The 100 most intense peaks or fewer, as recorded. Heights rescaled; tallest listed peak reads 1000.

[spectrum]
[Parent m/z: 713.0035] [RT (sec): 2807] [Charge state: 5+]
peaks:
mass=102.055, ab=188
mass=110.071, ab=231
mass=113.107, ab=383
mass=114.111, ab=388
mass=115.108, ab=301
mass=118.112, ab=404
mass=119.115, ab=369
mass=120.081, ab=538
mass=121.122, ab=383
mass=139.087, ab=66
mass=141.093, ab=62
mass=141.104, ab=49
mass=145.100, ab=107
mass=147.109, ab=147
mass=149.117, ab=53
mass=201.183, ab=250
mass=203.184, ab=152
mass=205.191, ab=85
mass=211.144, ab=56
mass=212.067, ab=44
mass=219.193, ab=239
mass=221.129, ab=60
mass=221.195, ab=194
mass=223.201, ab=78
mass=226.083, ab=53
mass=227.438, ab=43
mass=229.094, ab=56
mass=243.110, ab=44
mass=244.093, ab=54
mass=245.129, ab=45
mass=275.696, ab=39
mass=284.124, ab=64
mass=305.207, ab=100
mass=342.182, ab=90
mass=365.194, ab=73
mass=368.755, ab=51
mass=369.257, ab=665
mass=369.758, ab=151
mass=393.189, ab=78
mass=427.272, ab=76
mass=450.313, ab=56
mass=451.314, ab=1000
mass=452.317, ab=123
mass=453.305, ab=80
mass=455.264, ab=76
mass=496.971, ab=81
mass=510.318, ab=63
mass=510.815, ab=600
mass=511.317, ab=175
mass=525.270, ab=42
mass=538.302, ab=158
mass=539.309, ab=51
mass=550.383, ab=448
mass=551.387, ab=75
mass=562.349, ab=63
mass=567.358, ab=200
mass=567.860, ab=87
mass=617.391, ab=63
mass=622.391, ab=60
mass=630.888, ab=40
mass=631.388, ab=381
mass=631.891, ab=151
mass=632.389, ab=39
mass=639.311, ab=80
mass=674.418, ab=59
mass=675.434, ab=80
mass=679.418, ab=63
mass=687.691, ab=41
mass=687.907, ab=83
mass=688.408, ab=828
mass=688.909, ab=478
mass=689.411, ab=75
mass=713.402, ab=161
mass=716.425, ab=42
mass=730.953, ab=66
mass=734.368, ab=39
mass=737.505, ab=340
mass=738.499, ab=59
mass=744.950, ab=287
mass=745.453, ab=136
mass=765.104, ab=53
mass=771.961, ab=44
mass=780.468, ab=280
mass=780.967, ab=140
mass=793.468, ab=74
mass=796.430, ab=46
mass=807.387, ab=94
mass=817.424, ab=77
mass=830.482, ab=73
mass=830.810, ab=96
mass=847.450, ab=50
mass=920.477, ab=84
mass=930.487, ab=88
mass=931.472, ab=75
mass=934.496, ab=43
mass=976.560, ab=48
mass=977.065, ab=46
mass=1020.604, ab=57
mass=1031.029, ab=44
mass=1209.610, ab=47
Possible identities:
1) (+304.21)-K(+304.21)PADLQNLAPGTHPPFITFNNEVK(+304.21)	99%
PTMs: an iTRAQ 8-plex tag on the N-terminus, an iTRAQ 8-plex tag on K1 and an iTRAQ 8-plex tag on K24
Formula: C142[13C]21H258N41[15N]3O44
Theoretical neutral mass: 3559.9919 Da
Share of listed intensity explained: 69%
Cleavages seen: 14 of 23
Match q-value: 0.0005
Precursor neutral mass: 3559.981 Da
Ions assigned:
  102.055 imm E
  110.071 imm H
  113.107 tag reporter
  114.111 tag reporter
  115.108 tag reporter
  118.112 tag reporter
  119.115 tag reporter
  121.122 tag reporter
  226.083 internal NE-H2O
  229.094 internal NN
  244.093 internal NE
  245.129 internal PF
  275.696 y2^2+
  284.124 internal PAD
  342.182 internal PPF
  369.257 b1^2+
  369.758 b1^2+ isotope
  393.189 internal PGTH
  451.314 y1
  452.317 y1 isotope
  453.305 b3^2+
  455.264 internal PPFI
  510.815 b4^2+
  511.317 b4^2+ isotope
  550.383 y2
  551.387 y2 isotope
  567.358 b5^2+
  567.860 b5^2+ isotope
  622.391 b6-H2O^2+
  631.388 b6^2+
  631.891 b6^2+ isotope
  632.389 b6^2+ 2nd isotope
  639.311 internal PADLQN
  679.418 y3
  688.408 b7^2+
  688.909 b7^2+ isotope
  689.411 b7^2+ 2nd isotope
  737.505 b1
  744.950 b8^2+
  745.453 b8^2+ isotope
  765.104 b16^3+
  771.961 b9-NH3^2+
  780.468 b9^2+
  780.967 b9^2+ isotope
  793.468 y4
  796.430 y11-H2O^2+
  976.560 b13^2+
  977.065 b13^2+ isotope

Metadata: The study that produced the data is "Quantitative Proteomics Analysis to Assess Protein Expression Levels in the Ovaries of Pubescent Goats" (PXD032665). Species sampled: Capra hircus. Sample conditions: strain: Anhui white goat; material: ovary; itraq mix: prepubertal and pubertal ovaries. Proteins were cut into peptides with trypsin. Instrument | Q Exactive HF.